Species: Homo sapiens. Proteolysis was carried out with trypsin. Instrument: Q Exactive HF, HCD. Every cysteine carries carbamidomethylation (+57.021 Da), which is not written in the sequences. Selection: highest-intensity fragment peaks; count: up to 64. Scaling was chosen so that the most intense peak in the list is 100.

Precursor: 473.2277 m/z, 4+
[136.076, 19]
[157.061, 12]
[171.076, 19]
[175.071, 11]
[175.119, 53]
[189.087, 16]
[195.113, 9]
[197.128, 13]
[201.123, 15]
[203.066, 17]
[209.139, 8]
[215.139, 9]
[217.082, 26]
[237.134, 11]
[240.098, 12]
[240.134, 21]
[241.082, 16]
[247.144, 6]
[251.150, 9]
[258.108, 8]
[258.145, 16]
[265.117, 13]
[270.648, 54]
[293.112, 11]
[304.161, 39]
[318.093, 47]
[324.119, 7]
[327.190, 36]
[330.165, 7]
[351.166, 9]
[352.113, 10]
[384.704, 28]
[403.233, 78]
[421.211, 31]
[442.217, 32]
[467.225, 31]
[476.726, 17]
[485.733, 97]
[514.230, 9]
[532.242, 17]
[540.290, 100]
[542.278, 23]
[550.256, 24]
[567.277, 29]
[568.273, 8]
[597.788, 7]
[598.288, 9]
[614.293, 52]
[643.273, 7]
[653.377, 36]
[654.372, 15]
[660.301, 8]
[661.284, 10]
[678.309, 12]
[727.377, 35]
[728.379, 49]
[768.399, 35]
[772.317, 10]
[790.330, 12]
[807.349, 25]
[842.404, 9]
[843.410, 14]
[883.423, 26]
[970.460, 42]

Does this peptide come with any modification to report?
No.

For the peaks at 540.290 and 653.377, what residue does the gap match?
The step is 113.087; leucine or isoleucine (L/I) has residue mass 113.084 and matches it.

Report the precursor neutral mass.
1888.882 Da. Working: subtract the proton mass 1.00728 from the m/z, then multiply by 4.

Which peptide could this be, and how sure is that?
{"KEYEQELSDDLHVER": "99%"}

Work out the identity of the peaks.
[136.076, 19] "Y immonium"
[157.061, 12] "none"
[171.076, 19] "none"
[175.071, 11] "internal-SD-CO"
[175.119, 53] "y1"
[189.087, 16] "none"
[195.113, 9] "none"
[197.128, 13] "none"
[201.123, 15] "internal-LS"
[203.066, 17] "internal-SD"
[209.139, 8] "internal-HV-CO"
[215.139, 9] "none"
[217.082, 26] "none"
[237.134, 11] "internal-HV"
[240.098, 12] "internal-EQ-H2O"
[240.134, 21] "b2-H2O"
[241.082, 16] "none"
[247.144, 6] "none"
[251.150, 9] "internal-LH"
[258.108, 8] "internal-EQ"
[258.145, 16] "b2"
[265.117, 13] "internal-EY-CO"
[270.648, 54] "y4 2+"
[293.112, 11] "internal-EY"
[304.161, 39] "y2"
[318.093, 47] "internal-SDD"
[324.119, 7] "none"
[327.190, 36] "y5 2+"
[330.165, 7] "internal-ELS"
[351.166, 9] "none"
[352.113, 10] "none"
[384.704, 28] "y6 2+"
[403.233, 78] "y3"
[421.211, 31] "b3"
[442.217, 32] "y7 2+"
[467.225, 31] "none"
[476.726, 17] "y8-H2O 2+"
[485.733, 97] "y8 2+"
[514.230, 9] "none"
[532.242, 17] "b4-H2O"
[540.290, 100] "y4"
[542.278, 23] "y9 2+"
[550.256, 24] "b4"
[567.277, 29] "none"
[568.273, 8] "none"
[597.788, 7] "y10-H2O 2+"
[598.288, 9] "y10-NH3 2+"
[614.293, 52] "none"
[643.273, 7] "none"
[653.377, 36] "y5"
[654.372, 15] "none"
[660.301, 8] "b5-H2O"
[661.284, 10] "b5-NH3"
[678.309, 12] "b5"
[727.377, 35] "none"
[728.379, 49] "none"
[768.399, 35] "y6"
[772.317, 10] "none"
[790.330, 12] "b6-NH3"
[807.349, 25] "b6"
[842.404, 9] "none"
[843.410, 14] "none"
[883.423, 26] "y7"
[970.460, 42] "y8"

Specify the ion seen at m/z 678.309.
Ion: b5. m/z: 678.309. Corresponds to the first 5 residues (KEYEQ), charge 1+.